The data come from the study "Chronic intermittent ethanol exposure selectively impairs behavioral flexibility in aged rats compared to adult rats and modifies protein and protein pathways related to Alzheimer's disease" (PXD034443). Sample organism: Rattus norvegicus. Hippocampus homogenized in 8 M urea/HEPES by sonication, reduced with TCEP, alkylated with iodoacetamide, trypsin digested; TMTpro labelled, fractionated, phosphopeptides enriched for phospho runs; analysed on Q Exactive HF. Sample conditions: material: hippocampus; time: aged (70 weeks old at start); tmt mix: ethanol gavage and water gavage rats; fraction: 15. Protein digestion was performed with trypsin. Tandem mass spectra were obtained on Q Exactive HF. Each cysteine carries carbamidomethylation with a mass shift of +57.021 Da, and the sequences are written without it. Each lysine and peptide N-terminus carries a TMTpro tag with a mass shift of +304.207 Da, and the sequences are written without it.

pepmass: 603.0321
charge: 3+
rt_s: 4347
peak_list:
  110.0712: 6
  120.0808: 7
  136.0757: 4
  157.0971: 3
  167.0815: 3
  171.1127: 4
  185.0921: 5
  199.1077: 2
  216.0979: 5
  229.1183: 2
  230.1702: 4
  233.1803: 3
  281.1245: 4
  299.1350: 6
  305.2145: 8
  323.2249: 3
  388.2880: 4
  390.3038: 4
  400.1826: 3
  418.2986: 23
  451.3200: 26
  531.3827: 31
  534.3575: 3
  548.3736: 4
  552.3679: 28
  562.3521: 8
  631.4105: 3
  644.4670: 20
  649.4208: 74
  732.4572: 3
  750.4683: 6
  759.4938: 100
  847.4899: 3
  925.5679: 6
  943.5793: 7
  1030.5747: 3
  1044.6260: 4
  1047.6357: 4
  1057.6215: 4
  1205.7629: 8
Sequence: LLLDPSNTPTK
Conf.: 99%
Alternative assignments: -
Elemental formula: C69[13C]14H141N15[15N]4O24
Mass error: -0.2 ppm
Explained intensity: 86%
Fragment matches: 759.4938: b4, 649.4208: y3, 531.3827: b2, 552.3679: y2, 451.3200: y1, 418.2986: b1, 644.4670: b3, 305.2145: cleaved tag, 943.5793: b6, 750.4683: y4, 299.1350: int PSN, 925.5679: b6-18, 216.0979: int NT, 185.0921: int PS, 390.3038: a1, 281.1245: int PSN-18, 1057.6215: b7, 171.1127: int TP-28, 631.4105: y3-18, 157.0971: int PS-28, 732.4572: y4-18, 167.0815: int PS-18, 534.3575: y2-18, 847.4899: y5-17, 400.1826: int PSNT, 229.1183: int LD, 199.1077: int TP